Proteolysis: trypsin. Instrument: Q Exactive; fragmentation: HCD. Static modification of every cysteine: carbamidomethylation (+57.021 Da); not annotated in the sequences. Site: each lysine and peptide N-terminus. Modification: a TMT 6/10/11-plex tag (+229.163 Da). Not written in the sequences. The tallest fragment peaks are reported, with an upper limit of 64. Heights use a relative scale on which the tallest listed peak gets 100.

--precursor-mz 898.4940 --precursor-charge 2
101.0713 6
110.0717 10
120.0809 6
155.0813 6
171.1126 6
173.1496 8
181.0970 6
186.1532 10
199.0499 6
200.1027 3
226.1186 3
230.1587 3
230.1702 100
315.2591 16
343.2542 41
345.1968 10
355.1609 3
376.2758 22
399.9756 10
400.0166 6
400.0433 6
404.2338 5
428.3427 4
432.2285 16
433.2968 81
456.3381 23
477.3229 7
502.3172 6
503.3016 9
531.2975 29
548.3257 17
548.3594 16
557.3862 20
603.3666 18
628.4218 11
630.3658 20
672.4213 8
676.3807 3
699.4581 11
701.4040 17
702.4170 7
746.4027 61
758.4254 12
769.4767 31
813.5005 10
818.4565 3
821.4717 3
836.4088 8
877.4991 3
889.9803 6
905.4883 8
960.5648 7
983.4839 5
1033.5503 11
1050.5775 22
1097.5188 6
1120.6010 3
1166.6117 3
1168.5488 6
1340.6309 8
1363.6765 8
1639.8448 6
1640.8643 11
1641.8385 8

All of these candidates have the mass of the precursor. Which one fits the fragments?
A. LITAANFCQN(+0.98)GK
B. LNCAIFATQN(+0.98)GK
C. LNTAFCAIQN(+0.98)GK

A, peptide LITAANFCQN(+0.98)GK.

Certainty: 99%
Ion assignments:
101.0713: imm(Q)
120.0809: imm(F)
230.1702: tag ion
315.2591: a1
343.2542: b1
376.2758: y1
428.3427: a2
433.2968: y2
456.3381: b2
531.2975: y3-NH3
548.3257: y3
557.3862: b3
628.4218: b4
676.3807: y4
699.4581: b5
813.5005: b6
836.4088: y5
889.9803: precursor-NH3++
960.5648: b7
983.4839: y6
1097.5188: y7
1120.6010: b8
1168.5488: y8
1340.6309: y10
1363.6765: b10